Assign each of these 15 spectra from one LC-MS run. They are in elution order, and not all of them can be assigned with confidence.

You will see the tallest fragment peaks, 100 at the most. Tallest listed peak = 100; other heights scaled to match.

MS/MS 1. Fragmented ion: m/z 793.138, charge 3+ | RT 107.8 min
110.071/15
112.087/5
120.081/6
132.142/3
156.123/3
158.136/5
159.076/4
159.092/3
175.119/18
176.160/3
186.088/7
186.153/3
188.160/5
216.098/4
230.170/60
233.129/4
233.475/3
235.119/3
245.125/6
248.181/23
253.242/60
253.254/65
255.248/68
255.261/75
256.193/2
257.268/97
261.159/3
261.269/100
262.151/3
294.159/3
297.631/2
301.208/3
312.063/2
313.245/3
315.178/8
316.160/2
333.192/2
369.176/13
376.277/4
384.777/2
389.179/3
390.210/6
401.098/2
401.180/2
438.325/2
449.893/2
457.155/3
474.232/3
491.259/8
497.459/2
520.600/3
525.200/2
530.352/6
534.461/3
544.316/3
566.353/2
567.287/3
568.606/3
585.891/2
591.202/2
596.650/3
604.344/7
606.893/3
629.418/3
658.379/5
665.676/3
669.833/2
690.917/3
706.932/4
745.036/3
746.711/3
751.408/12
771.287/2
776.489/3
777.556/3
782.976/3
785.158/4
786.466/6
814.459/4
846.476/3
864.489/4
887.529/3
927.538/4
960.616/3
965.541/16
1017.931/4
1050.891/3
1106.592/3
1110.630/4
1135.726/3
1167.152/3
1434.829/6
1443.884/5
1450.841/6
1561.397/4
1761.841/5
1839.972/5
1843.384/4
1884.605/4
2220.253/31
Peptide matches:
1) [Acetyl]-AANTGK[TMT6plex]LAGK[TMT6plex]TIFITGASR | probable, 90%
Cleavages seen: 11 of 18
What each peak is:
112.087  imm R-NH3
120.081  imm F
175.119  y1
230.170  tag ion
245.125  y2-NH3
262.151  y2
294.159  y6-NH3^2
315.178  y3-H2O
316.160  y3-NH3
333.192  y3
390.210  y4
474.232  y5-NH3
491.259  y5
604.344  y6
706.932  b10^2
751.408  y7
786.466  a6
814.459  b6
846.476  y8-H2O
864.489  y8
887.529  b13^2
927.538  b7
965.541  y9
1450.841  y12

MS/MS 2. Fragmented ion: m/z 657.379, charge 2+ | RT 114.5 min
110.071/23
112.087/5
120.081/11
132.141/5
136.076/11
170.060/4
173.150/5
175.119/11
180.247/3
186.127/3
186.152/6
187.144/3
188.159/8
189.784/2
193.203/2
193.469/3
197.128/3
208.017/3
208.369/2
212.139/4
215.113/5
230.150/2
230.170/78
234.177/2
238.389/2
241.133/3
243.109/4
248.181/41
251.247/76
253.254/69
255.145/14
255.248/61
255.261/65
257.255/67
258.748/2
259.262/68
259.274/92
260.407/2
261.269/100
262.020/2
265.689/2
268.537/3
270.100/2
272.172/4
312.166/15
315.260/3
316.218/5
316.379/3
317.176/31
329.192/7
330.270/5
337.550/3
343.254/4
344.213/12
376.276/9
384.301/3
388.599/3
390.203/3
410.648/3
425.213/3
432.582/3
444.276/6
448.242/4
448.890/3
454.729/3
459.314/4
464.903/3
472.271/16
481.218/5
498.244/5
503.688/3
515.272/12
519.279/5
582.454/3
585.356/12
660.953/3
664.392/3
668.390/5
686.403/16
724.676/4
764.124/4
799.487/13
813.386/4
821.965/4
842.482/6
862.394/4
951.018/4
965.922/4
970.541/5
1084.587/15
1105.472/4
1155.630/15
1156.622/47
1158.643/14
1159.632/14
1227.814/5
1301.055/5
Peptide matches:
1) [TMT6plex]-NQITLWGPR | probable, 90%
Cleavages seen: 8 of 8
What each peak is:
112.087  imm R-NH3
175.119  y1
230.170  tag ion
255.145  y2-NH3
272.172  y2
312.166  y3-NH3
316.218  a1
329.192  y3
344.213  b1
444.276  a2
472.271  b2
498.244  y4-NH3
515.272  y4
585.356  b3
668.390  b4-H2O
686.403  b4
799.487  b5
842.482  y7
970.541  y8

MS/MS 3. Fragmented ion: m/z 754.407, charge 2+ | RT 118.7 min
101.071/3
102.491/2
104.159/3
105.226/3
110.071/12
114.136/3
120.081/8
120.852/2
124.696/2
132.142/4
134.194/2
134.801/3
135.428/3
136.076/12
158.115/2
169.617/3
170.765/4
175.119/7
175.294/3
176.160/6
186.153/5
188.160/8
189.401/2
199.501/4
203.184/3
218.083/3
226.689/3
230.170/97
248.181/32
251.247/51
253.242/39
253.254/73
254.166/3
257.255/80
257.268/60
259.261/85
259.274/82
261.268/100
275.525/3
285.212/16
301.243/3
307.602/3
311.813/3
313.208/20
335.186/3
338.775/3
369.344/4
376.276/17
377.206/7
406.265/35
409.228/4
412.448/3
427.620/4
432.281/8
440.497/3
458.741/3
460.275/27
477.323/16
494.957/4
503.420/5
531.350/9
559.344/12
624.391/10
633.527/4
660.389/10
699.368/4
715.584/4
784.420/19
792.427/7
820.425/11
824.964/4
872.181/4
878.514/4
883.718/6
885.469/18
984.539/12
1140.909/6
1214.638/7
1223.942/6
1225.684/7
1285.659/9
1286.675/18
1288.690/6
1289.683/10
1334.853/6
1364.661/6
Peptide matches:
1) [TMT6plex]-M[Oxidation]FVTC[Carbamidomethyl]FTK[TMT6plex] | probable, 90%
Cleavages seen: 7 of 7
What each peak is:
120.081  imm F
230.170  tag ion
376.276  y1
377.206  b1
460.275  b2-CH4SO
477.323  y2
559.344  b3-CH4SO
624.391  y3
660.389  b4-CH4SO
784.420  y4
820.425  b5-CH4SO
885.469  y5
984.539  y6

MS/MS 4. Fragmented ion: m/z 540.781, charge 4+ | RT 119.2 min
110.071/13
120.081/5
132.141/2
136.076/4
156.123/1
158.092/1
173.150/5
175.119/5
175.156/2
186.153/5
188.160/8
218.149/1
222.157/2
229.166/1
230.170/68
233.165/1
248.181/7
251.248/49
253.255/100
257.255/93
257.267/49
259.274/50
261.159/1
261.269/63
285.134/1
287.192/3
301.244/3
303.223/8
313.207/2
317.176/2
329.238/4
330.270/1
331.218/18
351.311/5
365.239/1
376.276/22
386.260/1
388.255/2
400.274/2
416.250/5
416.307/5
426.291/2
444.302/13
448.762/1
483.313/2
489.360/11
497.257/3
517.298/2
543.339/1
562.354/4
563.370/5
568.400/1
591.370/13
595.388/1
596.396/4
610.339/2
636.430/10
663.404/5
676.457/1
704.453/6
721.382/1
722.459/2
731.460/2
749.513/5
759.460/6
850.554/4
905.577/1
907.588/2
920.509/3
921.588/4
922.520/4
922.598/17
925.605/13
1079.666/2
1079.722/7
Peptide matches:
1) [TMT6plex]-VPGLYHFSC[Carbamidomethyl]M[Oxidation]ILANHR | probable, 90%
Cleavages seen: 9 of 15
What each peak is:
110.071  imm H
120.081  imm F
136.076  imm Y
158.092  y1-NH3
175.119  y1
230.170  tag ion
301.244  a1
329.238  b1
426.291  b2
448.762  b6^2
483.313  b3
497.257  y4
568.400  a4
596.396  b4
610.339  y5
731.460  a5
759.460  b5

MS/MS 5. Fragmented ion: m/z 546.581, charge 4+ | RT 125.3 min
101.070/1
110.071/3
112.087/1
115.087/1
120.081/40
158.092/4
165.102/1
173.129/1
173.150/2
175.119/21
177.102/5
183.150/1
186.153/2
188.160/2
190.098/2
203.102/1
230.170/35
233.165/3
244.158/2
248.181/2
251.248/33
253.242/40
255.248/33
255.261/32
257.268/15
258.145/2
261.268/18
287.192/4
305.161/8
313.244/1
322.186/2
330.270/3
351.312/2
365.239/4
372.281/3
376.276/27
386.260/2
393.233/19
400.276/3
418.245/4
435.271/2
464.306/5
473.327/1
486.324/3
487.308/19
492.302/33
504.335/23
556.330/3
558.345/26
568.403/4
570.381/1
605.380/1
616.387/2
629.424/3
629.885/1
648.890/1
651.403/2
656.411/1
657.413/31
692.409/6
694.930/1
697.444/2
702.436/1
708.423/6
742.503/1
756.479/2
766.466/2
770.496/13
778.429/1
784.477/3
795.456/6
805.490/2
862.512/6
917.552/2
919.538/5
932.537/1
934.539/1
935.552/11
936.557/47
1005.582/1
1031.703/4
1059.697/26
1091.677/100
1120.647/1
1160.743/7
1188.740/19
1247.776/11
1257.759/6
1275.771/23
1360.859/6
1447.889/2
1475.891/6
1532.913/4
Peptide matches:
1) [TMT6plex]-YVPLK[TMT6plex]ESISGFQK[TMT6plex] | confident, 99%
Cleavages seen: 11 of 12
What each peak is:
101.070  imm Q
120.081  imm F
230.170  tag ion
244.158  y2-NH3^2
258.145  int. ISG
365.239  a1
376.276  y1
393.233  b1
464.306  a2
486.324  y2-H2O
487.308  y2-NH3
492.302  b2
504.335  y2
568.403  int. PLK[TMT6plex]
651.403  y3
694.930  b8^2
697.444  int. PLK[TMT6plex]E
702.436  b4
708.423  y4
778.429  y5-NH3
784.477  int. PLK[TMT6plex]ES
795.456  y5
1031.703  a5
1059.697  b5
1160.743  a6
1188.740  b6
1247.776  a7
1257.759  b7-H2O
1275.771  b7
1447.889  a9
1475.891  b9
1532.913  b10
Likely interfering peptide: [TMT6plex]-GISAVLFR, 2+, precursor 546.34. Ions: y1 175.119, y2 322.186, b2 400.276, y3 435.271, b4 558.345, y5 605.380, b5 657.413, y6 692.409, b6 770.496, y7 805.490

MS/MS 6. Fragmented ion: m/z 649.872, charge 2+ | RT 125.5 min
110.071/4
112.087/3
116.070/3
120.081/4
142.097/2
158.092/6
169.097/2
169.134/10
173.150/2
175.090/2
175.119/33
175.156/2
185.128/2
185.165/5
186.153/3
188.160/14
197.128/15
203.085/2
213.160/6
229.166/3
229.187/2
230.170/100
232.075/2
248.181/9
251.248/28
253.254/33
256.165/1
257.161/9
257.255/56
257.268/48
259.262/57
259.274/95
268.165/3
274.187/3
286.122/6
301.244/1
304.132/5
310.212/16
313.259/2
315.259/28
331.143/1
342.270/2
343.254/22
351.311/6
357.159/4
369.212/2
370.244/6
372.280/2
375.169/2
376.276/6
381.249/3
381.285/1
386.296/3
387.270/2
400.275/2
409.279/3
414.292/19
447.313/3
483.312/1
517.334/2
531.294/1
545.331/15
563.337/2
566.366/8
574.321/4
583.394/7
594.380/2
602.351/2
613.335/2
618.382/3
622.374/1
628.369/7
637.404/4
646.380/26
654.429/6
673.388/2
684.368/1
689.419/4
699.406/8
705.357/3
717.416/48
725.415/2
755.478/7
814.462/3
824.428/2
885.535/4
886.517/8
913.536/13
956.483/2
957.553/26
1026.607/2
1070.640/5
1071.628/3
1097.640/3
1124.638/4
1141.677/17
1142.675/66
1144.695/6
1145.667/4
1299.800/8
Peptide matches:
1) [TMT6plex]-IAC[Carbamidomethyl]MFAK[TMT6plex] | probable, 90%
Cleavages seen: 6 of 6
What each peak is:
120.081  imm F
230.170  tag ion
315.259  a1
343.254  b1
376.276  y1
386.296  a2
414.292  b2
447.313  y2
574.321  b3
594.380  y3
705.357  b4
725.415  y4
956.483  y6

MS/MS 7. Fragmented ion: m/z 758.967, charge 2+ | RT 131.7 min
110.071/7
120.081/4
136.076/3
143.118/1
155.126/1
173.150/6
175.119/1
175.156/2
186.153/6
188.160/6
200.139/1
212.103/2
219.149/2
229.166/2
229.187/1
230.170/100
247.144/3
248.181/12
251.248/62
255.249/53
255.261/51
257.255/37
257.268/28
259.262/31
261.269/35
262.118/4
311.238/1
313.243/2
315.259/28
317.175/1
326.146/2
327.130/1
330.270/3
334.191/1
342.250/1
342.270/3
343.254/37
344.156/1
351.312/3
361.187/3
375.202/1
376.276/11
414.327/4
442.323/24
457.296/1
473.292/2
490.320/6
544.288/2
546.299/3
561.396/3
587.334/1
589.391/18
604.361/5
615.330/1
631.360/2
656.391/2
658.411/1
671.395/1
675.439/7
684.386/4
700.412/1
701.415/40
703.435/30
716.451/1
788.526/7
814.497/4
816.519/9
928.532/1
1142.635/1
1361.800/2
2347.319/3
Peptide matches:
1) [TMT6plex]-IVFNLPNNK[TMT6plex] | confident, 99%
Cleavages seen: 8 of 8
What each peak is:
120.081  imm F
230.170  tag ion
315.259  a1
326.146  int. PNN
343.254  b1
361.187  int. VFN
375.202  int. FNL
376.276  y1
414.327  a2
442.323  b2
473.292  y2-NH3
490.320  y2
561.396  a3
587.334  y3-NH3
589.391  b3
604.361  y3
675.439  a4
684.386  y4-NH3
701.415  y4
703.435  b4
788.526  a5
814.497  y5
816.519  b5

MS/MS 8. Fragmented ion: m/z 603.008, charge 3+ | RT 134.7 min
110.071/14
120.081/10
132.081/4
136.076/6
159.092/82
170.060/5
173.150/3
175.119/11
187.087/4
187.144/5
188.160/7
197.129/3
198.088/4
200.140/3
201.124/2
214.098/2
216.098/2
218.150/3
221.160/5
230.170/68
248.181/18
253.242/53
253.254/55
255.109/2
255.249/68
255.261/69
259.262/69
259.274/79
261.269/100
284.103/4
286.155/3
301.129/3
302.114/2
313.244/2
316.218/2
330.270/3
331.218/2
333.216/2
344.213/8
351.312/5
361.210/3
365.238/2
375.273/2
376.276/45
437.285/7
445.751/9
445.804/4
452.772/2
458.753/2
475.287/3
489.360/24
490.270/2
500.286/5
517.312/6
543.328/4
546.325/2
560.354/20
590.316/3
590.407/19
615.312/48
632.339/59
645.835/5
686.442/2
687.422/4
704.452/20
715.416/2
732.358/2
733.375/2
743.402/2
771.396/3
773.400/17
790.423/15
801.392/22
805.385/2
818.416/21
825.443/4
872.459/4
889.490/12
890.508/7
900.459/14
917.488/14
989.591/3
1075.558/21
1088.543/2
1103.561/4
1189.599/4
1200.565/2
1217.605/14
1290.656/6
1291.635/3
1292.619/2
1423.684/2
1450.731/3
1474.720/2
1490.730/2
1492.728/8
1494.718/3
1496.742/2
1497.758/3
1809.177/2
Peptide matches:
1) [TMT6plex]-MRDWVWNTLK[TMT6plex] | confident, 99%
Cleavages seen: 9 of 9
What each peak is:
159.092  imm W
230.170  tag ion
333.216  a1
344.213  y4-NH3^2
361.210  b1
376.276  y1
489.360  y2
500.286  b2-NH3
517.312  b2
590.407  y3
615.312  b3-NH3
632.339  b3
686.442  y4-H2O
687.422  y4-NH3
704.452  y4
790.423  a4
801.392  b4-NH3
818.416  b4
889.490  a5
900.459  b5-NH3
917.488  b5
989.591  y6
1103.561  b6
1217.605  b7

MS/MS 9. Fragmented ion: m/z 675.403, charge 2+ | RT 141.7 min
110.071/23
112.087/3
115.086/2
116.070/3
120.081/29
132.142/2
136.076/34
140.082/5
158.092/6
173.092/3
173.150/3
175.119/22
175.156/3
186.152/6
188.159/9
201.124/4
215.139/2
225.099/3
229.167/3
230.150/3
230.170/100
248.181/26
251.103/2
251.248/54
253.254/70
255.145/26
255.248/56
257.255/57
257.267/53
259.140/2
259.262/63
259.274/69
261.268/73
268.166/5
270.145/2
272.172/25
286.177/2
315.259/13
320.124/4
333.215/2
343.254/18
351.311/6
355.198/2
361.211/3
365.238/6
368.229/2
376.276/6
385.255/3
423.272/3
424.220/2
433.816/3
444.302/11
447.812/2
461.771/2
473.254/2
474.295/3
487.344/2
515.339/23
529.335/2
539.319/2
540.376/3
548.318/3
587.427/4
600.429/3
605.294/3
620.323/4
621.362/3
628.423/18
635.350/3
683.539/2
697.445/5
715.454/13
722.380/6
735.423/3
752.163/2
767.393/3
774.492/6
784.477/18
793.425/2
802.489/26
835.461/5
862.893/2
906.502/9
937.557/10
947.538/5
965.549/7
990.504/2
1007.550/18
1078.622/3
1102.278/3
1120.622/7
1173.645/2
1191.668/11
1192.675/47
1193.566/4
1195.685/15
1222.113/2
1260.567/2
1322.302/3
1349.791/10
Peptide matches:
1) [TMT6plex]-LTALSSYIPR | confident, 99%
Cleavages seen: 9 of 9
What each peak is:
112.087  imm R-NH3
136.076  imm Y
158.092  y1-NH3
175.119  y1
230.170  tag ion
255.145  y2-NH3
268.166  int. TAL-H2O
272.172  y2
286.177  int. TAL
315.259  a1
343.254  b1
368.229  y3-NH3
385.255  y3
444.302  b2
487.344  a3
515.339  b3
548.318  y4
600.429  a4
628.423  b4
635.350  y5
697.445  b5-H2O
715.454  b5
722.380  y6
774.492  a6
784.477  b6-H2O
802.489  b6
835.461  y7
906.502  y8
937.557  a7
947.538  b7-H2O
965.549  b7
1007.550  y9
1349.791  precursor

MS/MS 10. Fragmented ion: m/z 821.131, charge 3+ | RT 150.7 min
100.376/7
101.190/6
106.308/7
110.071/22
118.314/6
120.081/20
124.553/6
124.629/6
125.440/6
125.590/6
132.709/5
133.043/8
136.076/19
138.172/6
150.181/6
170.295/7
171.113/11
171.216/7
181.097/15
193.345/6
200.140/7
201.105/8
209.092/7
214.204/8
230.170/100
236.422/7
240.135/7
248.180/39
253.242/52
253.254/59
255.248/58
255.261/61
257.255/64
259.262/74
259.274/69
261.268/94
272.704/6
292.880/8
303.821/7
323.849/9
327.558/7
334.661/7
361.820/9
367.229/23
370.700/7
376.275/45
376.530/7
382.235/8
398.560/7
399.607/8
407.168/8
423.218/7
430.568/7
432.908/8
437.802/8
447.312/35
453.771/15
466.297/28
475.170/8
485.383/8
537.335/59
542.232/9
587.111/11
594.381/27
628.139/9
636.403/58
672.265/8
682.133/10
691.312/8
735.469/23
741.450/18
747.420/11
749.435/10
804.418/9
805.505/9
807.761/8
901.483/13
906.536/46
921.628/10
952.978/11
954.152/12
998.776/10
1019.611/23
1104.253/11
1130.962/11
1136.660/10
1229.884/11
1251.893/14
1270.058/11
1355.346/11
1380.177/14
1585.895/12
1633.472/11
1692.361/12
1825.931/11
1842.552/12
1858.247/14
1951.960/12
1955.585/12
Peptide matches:
1) [TMT6plex]-HVAVVGGGLVGSLNAC[Carbamidomethyl]FFAK[TMT6plex] | confident, 99%
Cleavages seen: 12 of 19
What each peak is:
110.071  imm H
120.081  imm F
133.043  imm C(cam)
230.170  tag ion
367.229  b1
376.275  y1
447.312  y2
453.771  b8^2
466.297  b2
537.335  b3
594.381  y3
636.403  b4
735.469  b5
741.450  y4
901.483  y5
906.536  b8
1019.611  b9

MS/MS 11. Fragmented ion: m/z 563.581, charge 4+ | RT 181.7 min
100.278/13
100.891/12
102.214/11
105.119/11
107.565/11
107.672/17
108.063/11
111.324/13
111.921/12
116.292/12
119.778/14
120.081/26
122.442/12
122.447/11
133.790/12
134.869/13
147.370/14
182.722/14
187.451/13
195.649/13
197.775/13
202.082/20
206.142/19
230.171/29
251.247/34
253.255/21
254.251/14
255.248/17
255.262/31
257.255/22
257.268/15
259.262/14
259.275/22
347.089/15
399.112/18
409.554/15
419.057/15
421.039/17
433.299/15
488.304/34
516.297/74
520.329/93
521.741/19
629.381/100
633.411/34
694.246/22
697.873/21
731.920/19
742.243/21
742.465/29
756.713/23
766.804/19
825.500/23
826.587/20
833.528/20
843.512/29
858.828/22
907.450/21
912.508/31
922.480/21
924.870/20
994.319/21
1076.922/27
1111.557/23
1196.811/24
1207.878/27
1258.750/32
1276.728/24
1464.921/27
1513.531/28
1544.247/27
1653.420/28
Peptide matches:
1) [TMT6plex]-NTALLTFSNVQSLISGK[TMT6plex] | confident, 99%
Cleavages seen: 8 of 16
What each peak is:
120.081  imm F
230.171  tag ion
433.299  y2
488.304  a3
516.297  b3
520.329  y3
629.381  b4
633.411  y4
742.465  b5
825.500  b6-H2O
833.528  y6
843.512  b6

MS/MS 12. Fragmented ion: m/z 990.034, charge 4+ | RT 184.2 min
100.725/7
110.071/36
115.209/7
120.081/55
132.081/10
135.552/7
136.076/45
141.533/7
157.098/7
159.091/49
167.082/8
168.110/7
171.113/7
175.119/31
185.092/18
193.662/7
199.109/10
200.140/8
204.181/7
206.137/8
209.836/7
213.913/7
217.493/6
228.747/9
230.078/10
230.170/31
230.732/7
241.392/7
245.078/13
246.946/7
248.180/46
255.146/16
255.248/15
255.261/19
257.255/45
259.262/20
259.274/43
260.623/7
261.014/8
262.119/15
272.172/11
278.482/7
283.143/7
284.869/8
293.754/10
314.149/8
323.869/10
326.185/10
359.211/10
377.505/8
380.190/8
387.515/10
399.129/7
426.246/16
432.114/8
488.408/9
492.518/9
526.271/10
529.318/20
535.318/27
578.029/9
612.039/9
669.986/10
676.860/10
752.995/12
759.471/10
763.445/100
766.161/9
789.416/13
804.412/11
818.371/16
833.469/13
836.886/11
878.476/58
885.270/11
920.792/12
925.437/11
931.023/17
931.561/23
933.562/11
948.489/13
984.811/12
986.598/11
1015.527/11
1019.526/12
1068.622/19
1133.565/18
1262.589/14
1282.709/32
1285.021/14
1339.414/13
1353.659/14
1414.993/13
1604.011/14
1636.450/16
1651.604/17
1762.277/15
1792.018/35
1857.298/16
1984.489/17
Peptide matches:
1) [TMT6plex]-EVALTSGSVVK[TMT6plex]FDSILTNIGNGYNANSGVFTAPR | probable, 90%
Cleavages seen: 9 of 33
What each peak is:
120.081  imm F
136.076  imm Y
175.119  y1
230.170  tag ion
255.146  y2-NH3
272.172  y2
326.185  y3-NH3
359.211  b1
426.246  y4-H2O
529.318  b3
931.023  b14-H2O^2
948.489  y9
1019.526  y10
1133.565  y11
1353.659  y13
1792.018  b13

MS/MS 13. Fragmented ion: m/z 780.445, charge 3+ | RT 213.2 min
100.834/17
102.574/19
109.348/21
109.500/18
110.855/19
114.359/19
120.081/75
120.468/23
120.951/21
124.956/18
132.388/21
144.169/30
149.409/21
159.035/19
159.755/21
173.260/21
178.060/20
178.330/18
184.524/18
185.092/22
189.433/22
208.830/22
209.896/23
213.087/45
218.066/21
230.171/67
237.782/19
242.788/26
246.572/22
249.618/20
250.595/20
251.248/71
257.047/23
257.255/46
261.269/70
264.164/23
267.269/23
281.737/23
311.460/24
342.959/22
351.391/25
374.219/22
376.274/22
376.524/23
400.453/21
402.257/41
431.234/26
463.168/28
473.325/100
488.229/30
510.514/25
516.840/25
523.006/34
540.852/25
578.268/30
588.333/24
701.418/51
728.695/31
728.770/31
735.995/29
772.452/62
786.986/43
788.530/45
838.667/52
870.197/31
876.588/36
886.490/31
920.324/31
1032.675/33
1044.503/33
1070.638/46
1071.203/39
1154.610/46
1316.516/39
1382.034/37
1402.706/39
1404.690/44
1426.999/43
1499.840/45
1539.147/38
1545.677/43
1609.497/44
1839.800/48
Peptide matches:
1) [TMT6plex]-TAWIANFVPDFVYIPK[TMT6plex] | probable, 90%
Cleavages seen: 7 of 15
What each peak is:
120.081  imm F
230.171  tag ion
376.274  y1
402.257  b2
473.325  y2
588.333  b3
701.418  b4
772.452  b5
886.490  b6

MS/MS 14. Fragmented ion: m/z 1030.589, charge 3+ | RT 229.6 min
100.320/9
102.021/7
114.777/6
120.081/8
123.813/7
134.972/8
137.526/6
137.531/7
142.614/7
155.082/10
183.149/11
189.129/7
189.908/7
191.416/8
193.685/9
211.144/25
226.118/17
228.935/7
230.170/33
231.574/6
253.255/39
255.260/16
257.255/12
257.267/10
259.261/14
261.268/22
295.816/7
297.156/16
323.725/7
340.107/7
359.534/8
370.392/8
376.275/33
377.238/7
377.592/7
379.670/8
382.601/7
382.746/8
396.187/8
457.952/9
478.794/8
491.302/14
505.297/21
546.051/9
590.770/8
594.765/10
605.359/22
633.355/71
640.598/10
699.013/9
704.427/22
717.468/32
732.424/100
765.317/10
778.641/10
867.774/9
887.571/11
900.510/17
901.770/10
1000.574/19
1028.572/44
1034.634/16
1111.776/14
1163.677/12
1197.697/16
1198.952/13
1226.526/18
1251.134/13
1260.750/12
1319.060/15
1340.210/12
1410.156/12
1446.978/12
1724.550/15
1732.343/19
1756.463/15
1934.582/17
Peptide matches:
1) [TMT6plex]-FQQVPAQPGATSPLLQYFGILLDK[TMT6plex] | confident, 99%
Cleavages seen: 12 of 23
What each peak is:
120.081  imm F
226.118  int. PGA
230.170  tag ion
297.156  int. PAQ
376.275  y1
377.238  b1
491.302  y2
505.297  b2
605.359  a3
633.355  b3
704.427  a4
717.468  y4
732.424  b4
887.571  y6
900.510  b6
1000.574  a7
1028.572  b7
1034.634  y7
1197.697  y8

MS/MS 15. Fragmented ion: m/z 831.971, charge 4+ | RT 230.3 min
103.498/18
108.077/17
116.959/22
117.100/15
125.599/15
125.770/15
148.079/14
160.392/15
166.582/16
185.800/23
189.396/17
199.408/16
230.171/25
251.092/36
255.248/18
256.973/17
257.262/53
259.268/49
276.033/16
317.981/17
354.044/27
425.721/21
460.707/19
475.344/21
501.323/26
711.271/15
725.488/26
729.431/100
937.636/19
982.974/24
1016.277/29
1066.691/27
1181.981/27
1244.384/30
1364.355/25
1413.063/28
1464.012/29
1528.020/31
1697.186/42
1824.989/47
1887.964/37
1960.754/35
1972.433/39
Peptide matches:
1) [TMT6plex]-ATVLDLSNNVISTLPDPFC[Carbamidomethyl]TLVHLVK[TMT6plex] | possible, 60%
2) something unlisted | possible, 40%
What each peak is:
230.171  tag ion
475.344  y2
501.323  b3
725.488  y4
729.431  b5
937.636  y6

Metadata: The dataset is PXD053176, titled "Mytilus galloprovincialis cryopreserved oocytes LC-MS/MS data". The analysed material came from Mytilus galloprovincialis. Recorded for this sample: material: oocytes; multiplexed conditions: seawater control, DMSO 1.5 M, ethylene glycol 1.5 M, each cryoprotectant with flash freezing or monitored slow freezing; fraction: 8. Digested with trypsin. Source instrument: LTQ Orbitrap Elite.